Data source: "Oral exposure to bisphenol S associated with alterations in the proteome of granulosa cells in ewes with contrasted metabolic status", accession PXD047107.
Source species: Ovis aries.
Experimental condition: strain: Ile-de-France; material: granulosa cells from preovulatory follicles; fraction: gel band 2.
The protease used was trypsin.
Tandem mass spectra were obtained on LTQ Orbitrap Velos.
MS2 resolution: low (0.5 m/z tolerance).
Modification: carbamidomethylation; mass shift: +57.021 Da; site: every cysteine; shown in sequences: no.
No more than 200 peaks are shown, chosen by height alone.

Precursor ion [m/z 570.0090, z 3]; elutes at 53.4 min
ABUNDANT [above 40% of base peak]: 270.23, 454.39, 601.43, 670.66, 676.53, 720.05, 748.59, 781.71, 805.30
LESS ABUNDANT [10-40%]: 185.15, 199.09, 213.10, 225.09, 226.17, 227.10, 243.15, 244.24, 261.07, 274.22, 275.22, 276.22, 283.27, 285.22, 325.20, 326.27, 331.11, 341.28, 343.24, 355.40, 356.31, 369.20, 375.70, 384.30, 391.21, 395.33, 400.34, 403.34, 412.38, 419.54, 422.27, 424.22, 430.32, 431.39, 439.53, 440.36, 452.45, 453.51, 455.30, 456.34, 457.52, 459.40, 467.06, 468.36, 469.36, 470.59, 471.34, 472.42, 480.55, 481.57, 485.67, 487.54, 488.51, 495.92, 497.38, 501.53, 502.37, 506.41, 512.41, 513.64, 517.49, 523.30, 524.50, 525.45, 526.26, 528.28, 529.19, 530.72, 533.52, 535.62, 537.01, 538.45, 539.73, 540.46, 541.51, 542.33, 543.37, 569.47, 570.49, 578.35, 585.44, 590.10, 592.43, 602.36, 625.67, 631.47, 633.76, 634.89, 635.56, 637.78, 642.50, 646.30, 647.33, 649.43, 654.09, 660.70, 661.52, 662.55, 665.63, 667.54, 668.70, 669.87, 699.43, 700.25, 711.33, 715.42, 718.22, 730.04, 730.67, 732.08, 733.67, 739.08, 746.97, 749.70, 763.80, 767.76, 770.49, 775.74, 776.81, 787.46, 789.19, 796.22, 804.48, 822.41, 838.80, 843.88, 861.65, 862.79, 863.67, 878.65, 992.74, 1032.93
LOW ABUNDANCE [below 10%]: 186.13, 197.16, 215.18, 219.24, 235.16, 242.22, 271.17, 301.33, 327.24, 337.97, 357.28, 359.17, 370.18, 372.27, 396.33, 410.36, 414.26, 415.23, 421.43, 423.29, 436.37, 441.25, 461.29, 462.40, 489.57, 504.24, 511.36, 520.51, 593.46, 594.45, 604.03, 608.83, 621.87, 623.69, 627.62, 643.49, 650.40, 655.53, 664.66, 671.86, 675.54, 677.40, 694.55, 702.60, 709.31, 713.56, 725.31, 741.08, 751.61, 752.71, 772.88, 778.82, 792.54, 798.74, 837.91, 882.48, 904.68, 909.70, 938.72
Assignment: VGLVAVDKGVFVLNKK + a sodium ion in place of a proton (+21.982 Da) (site open)
Confidence in the match: very likely, 90%
Identified fragments: a(3) 242.22 | b(3) 270.23 | y(2) 275.22 | b(5) 440.36 | b(5)+i 441.25 | y(4) 502.37 | y(5) 601.43 | y(5)+i 602.36 | b(12)²⁺ 604.03 | y(12)²⁺ 670.66 | b(7) 676.53 | b(7)+i 677.40 | y(13)²⁺ 720.05 | y(6) 748.59 | y(6)+i 749.70 | b(15)²⁺ 781.71 | b(8) 804.48 | y(15)²⁺ 805.30 | y(8) 904.68